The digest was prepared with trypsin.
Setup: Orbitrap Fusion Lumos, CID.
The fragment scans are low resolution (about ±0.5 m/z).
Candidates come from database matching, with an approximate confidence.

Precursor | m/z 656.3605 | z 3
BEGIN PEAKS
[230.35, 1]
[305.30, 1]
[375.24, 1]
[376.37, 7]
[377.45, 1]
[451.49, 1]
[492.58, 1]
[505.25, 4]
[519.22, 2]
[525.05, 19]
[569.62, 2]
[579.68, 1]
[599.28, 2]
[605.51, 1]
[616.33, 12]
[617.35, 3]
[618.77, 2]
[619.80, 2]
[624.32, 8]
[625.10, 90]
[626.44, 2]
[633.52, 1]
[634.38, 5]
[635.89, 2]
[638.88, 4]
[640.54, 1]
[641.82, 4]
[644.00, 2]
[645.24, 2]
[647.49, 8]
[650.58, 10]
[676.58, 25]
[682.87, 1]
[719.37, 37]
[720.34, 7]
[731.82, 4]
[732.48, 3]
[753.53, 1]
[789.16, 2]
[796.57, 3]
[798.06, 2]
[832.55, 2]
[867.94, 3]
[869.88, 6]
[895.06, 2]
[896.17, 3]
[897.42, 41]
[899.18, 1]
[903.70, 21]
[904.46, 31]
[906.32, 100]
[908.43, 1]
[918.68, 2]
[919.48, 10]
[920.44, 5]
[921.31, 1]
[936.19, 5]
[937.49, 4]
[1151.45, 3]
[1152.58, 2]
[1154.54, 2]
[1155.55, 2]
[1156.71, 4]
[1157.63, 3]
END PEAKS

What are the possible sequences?
- [TMTpro]-AEVDAEK[TMTpro]PGATDR - 0.99

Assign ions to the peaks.
616.33 -> y6 | 525.05 -> y7++ | 625.10 -> y9++ | 731.82 -> y11++ | 796.57 -> y12++ | 376.37 -> b1 | 505.25 -> b2 | 719.37 -> b4 | 919.48 -> b6 | 676.58 -> b7++ | 897.42 -> b12++ | 599.28 -> y6-NH3 | 650.58 -> parent-H2O+++ | 377.45 -> b1 13C | 617.35 -> y6 13C | 720.34 -> b4 13C | 920.44 -> b6 13C

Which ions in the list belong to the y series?
y6, y7, y9, y11 and y12.

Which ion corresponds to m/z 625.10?
You are looking at y9++ at m/z 625.10, which corresponds to the last 9 residues (AEKPGATDR), charge 2+.